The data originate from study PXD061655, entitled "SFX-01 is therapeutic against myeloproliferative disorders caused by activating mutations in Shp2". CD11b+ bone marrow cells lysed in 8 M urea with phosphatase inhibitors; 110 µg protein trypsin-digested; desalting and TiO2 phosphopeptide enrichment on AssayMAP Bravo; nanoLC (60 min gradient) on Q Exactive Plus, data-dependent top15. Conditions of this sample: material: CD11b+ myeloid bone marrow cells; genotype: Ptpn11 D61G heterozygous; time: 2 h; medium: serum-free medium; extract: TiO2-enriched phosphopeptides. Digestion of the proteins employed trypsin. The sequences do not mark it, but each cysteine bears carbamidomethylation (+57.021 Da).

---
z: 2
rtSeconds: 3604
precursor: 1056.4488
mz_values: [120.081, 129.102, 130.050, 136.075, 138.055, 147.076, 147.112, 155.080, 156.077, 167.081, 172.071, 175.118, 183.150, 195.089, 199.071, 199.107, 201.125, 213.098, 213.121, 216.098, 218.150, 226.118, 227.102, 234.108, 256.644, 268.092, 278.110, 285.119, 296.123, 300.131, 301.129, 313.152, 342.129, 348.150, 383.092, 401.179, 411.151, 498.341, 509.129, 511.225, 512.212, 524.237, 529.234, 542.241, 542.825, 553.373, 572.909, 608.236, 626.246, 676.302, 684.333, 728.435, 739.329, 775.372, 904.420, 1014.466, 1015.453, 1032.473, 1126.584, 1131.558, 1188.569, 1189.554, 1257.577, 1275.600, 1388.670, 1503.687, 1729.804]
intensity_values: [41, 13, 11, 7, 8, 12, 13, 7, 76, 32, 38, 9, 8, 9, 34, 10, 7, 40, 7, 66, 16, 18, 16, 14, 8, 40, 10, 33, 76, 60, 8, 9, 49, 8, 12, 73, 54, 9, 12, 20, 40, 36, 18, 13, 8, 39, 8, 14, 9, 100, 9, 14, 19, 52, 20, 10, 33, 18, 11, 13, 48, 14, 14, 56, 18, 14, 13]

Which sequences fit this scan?
SQS(ph)PEDLSGVQEVFQTSGH (prob. 0.99)

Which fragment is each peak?
120.08  imm. F
156.08  y1+
195.09  y2-H2O+
199.07  b2-NH3+
199.11  internal-PE-CO
201.13  internal-LS
213.10  y2+
216.10  b2+
227.10  internal-PE
285.12  b3-H3PO4+
300.13  y3+
342.13  internal-PED
383.09  b3+
401.18  y4+
509.13  internal-S(ph)PED
512.21  y5-NH3+
529.23  y5+
626.25  b6-H3PO4+
676.30  y6+
739.33  b7-H3PO4+
775.37  y7+
904.42  y8+
1014.47  y9-H2O+
1015.45  y9-NH3+
1032.47  y9+
1131.56  y10+
1188.57  y11+
1257.58  y12-H2O+
1275.60  y12+
1388.67  y13+
1503.69  y14+
1729.80  y16+

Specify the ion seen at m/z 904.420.
It is y8+ at m/z 904.420: the last 8 residues (EVFQTSGH), charge 1+.

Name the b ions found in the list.
b2 and b3.

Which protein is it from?
Proliferation marker protein Ki-67 (Mki67, E9PVX6), residues 2390 to 2408.